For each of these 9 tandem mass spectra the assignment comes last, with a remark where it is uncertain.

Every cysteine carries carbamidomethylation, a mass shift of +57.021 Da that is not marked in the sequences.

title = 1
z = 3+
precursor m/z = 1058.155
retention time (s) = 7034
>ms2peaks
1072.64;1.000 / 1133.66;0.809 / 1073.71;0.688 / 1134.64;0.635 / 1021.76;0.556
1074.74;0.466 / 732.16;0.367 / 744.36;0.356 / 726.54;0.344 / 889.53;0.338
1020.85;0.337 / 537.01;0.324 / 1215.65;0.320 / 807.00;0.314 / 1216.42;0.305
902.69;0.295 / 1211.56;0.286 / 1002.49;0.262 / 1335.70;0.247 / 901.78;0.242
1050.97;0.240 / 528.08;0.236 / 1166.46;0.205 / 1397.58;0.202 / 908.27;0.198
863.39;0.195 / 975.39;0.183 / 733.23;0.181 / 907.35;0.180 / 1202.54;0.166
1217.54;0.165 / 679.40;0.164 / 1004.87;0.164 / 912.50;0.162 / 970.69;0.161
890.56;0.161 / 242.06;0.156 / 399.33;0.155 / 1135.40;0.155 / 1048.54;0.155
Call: SETPTEVYPEPSTSTTMDFPESSAIEALR
Confidence: highly likely
Close rivals: none
Formula: C136H210N32O53S | Monoisotopic mass: 3171.4442 Da | Share of listed intensity explained: 40% | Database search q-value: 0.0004 | Neutral mass: 3171.443 Da | Specificity: one end was not made by the enzyme
Identified fragments: 975.39: y9 | 1072.64: y10 | 537.01: y10(2+) | 1020.85: y19(2+) | 744.36: b7 | 907.35: b8 | 1050.97: b19(2+) | 889.53: b8-18 | 1133.66: b10 or y21(2+) | 1202.54: a11 or y11-17 | 890.56: b8-18 iso1 | 1073.71: y10 iso1

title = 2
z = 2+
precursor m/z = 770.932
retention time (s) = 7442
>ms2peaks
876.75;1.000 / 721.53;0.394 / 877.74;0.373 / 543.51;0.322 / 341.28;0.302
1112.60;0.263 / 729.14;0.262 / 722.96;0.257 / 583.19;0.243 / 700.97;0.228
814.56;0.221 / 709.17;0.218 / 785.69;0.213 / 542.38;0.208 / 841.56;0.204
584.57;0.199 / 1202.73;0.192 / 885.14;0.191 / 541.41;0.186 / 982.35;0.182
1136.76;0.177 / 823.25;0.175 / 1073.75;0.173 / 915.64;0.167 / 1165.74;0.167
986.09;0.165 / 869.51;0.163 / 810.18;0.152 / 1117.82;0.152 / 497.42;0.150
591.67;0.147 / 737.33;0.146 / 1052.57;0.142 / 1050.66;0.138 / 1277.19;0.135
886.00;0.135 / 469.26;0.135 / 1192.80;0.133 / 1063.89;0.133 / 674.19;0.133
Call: none found
Neutral mass: 1539.849 Da

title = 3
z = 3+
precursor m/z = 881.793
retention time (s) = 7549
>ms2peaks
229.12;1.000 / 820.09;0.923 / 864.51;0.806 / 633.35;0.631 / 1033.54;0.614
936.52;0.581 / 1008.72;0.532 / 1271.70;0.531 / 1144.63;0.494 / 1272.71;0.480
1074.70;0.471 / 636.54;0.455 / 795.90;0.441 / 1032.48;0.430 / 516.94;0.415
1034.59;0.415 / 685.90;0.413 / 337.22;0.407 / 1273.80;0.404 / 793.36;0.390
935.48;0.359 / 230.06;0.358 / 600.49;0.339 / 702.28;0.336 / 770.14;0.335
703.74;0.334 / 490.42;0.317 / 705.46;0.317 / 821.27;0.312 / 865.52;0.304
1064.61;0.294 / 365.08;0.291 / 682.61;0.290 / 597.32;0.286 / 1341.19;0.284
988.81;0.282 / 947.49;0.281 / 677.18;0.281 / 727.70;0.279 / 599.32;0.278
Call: MPEAAPPVAPAPAAPTPAAPAPAPSWPL
Confidence: highly likely
Close rivals: none
Formula: C124H187N29O33S | Monoisotopic mass: 2642.3567 Da | Share of listed intensity explained: 31% | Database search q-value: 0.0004 | Neutral mass: 2642.357 Da | Specificity: one end was not made by the enzyme
Identified fragments: 599.32: y5 | 935.48: y9 | 597.32: b6 | 793.36: b8 | 864.51: b9 | 1032.48: b11 | 1271.70: b14 | 636.54: b14(2+) | 229.12: y2 or b2 | 865.52: b9 iso1 | 1272.71: b14 iso1

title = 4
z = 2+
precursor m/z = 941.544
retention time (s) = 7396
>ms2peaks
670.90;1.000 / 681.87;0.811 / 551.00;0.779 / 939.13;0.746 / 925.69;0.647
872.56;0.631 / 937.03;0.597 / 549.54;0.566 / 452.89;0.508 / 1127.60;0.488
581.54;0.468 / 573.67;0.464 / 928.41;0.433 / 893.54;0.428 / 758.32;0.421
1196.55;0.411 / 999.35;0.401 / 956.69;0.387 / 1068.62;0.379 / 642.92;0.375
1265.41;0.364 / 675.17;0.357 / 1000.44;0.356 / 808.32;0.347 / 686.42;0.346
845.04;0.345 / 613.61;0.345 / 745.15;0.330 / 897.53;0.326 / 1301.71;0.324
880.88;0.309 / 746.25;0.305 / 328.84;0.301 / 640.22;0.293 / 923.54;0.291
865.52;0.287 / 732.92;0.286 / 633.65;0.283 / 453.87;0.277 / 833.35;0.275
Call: unassigned
Neutral mass: 1881.073 Da

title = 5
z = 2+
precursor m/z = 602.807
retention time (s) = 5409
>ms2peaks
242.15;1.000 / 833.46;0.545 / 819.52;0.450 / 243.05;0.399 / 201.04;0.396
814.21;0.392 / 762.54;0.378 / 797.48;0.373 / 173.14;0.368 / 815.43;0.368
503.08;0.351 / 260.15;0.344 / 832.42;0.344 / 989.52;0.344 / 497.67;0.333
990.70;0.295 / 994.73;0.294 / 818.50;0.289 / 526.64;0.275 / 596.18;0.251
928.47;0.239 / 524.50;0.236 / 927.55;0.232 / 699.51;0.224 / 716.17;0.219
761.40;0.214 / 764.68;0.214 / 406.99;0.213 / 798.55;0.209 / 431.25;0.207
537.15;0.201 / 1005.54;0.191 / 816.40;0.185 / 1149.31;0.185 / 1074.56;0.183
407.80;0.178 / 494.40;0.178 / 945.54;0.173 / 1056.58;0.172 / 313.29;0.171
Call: SLETENSALQL
Confidence: almost certain
Close rivals: none
Formula: C50H85N13O21 | Monoisotopic mass: 1203.5983 Da | Share of listed intensity explained: 31% | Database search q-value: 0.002 | Neutral mass: 1203.599 Da | Specificity: one end was not made by the enzyme
Identified fragments: 260.15: y2 | 201.04: b2 | 431.25: b4 | 761.40: b7 | 832.42: b8 | 945.54: b9 | 242.15: y2-18 | 927.55: b9-18 | 928.47: b9-17 | 1056.58: b10-17 | 173.14: a2

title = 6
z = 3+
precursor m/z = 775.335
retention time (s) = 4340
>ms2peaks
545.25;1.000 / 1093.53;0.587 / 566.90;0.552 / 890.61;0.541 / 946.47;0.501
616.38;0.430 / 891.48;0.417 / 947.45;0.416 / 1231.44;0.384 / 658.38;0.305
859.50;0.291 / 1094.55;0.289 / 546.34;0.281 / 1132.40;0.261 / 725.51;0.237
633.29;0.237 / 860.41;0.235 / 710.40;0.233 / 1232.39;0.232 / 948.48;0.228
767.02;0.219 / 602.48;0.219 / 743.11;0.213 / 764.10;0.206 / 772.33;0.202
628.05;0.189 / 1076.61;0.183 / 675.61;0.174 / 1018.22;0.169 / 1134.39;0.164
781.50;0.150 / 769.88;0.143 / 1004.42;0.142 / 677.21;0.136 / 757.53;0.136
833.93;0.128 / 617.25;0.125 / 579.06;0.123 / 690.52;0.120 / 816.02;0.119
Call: N[Deamidated]GEENKDDDNVFSSNLPSEGR
Confidence: highly likely
Close rivals: none
Formula: C93H142N28O42 | Monoisotopic mass: 2322.9836 Da | Share of listed intensity explained: 58% | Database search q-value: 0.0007 | Neutral mass: 2322.983 Da
Identified fragments: 545.25: y5 | 658.38: y6 | 772.33: y7 | 859.50: y8 | 946.47: y9 | 1093.53: y10 | 1076.61: y19(2+) | 1018.22: b9 | 1132.40: b10 | 566.90: b10(2+) | 1231.44: b11 | 616.38: b11(2+) | 833.93: b15(2+) | 890.61: y16(2+) or b16(2+) | 546.34: y5 iso1 | 1094.55: y10 iso1 | 1232.39: b11 iso1

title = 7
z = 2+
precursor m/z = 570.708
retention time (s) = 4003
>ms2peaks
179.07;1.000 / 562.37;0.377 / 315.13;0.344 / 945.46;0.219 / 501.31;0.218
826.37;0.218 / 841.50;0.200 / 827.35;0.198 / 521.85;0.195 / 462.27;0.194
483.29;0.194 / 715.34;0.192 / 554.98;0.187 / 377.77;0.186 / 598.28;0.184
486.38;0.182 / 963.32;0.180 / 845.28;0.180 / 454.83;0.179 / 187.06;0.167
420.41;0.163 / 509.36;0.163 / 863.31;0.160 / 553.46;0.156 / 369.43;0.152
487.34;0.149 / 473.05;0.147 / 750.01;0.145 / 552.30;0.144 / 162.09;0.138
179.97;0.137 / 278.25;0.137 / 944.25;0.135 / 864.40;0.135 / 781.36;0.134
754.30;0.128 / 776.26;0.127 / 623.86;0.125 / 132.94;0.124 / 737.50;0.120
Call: EGQWDCSVC
Confidence: almost certain
Close rivals: none
Formula: C45H65N13O18S2 | Monoisotopic mass: 1139.4012 Da | Share of listed intensity explained: 39% | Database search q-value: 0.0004 | Neutral mass: 1139.401 Da | Specificity: one end was not made by the enzyme
Identified fragments: 179.07: y1 | 278.25: y2 | 826.37: y6 | 187.06: b2 | 315.13: b3 | 501.31: b4 | 776.26: b6 | 863.31: b7 | 162.09: y1-17 | 483.29: b4-18 | 598.28: b5-18 | 845.28: b7-18

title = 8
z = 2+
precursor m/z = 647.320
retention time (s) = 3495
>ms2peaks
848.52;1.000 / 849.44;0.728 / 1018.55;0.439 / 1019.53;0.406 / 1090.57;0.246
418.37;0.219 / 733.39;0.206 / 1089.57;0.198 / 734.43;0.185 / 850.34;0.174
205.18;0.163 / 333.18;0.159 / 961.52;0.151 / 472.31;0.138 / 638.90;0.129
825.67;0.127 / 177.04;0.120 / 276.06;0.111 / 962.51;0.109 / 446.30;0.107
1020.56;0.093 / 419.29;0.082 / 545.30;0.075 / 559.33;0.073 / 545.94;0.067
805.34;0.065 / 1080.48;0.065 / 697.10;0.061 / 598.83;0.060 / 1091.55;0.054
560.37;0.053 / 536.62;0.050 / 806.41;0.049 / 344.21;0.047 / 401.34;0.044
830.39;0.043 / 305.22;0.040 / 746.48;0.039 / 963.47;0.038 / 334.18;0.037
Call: GFAGIDSSSPEVK
Confidence: almost certain
Close rivals: none
Formula: C56H88N14O21 | Monoisotopic mass: 1292.6248 Da | Share of listed intensity explained: 55% | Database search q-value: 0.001 | Neutral mass: 1292.625 Da | Specificity: one end was not made by the enzyme
Identified fragments: 472.31: y4 | 559.33: y5 | 733.39: y7 | 848.52: y8 | 961.52: y9 | 1018.55: y10 | 1089.57: y11 | 545.30: y11(2+) | 205.18: b2 | 276.06: b3 | 333.18: b4 | 446.30: b5 | 830.39: y8-18 | 805.34: b9-17 | 177.04: a2 | 305.22: a4 | 418.37: a5 | 962.51: y9 iso1

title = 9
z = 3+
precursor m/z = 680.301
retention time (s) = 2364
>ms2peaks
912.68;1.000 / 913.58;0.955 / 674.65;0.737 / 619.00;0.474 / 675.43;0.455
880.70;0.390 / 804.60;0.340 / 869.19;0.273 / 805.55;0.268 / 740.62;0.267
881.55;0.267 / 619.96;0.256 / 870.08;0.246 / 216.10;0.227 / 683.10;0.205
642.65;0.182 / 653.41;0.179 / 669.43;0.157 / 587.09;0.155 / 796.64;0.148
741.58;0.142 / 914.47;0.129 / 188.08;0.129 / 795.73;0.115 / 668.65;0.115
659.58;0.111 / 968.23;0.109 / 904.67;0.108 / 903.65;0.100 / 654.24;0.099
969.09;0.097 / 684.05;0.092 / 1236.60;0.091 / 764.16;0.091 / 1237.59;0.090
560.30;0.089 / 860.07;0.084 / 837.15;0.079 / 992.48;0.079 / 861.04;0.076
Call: NTSEQDQPM[Oxidation]GGWEM[Oxidation]IRK
Confidence: less likely
Close rivals: NTSEQDQPM[Oxidation]GGW[Oxidation]EMIRK (less likely)
Neutral mass: 2037.881 Da
Identified fragments, taking the likeliest candidate: 992.48: y8 | 1236.60: y10 | 619.00: y10(2+) | 683.10: y11(2+) | 740.62: y12(2+) | 804.60: y13(2+) | 912.68: y15(2+) | 642.65: y16(3+) | 216.10: b2 | 560.30: b5 | 903.65: y15-18(2+) | 188.08: a2 | 860.07: b15-18(2+) or y14-18(2+) | 869.19: y14(2+) or b15(2+)

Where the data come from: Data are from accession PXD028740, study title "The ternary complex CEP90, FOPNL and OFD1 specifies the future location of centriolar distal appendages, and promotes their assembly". The analysed material came from Homo sapiens. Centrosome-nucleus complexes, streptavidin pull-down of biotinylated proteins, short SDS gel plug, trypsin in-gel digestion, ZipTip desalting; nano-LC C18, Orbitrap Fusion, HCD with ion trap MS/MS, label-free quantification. Conditions of this sample: strain: HEK293 Flp-In T-REx; material: centrosome-nucleus complexes; extract: streptavidin pull-down (BioID). The digesting enzyme was trypsin. The instrument in this experiment was Orbitrap Fusion; ions were fragmented by CID. Fragment m/z values are accurate only to about 0.5.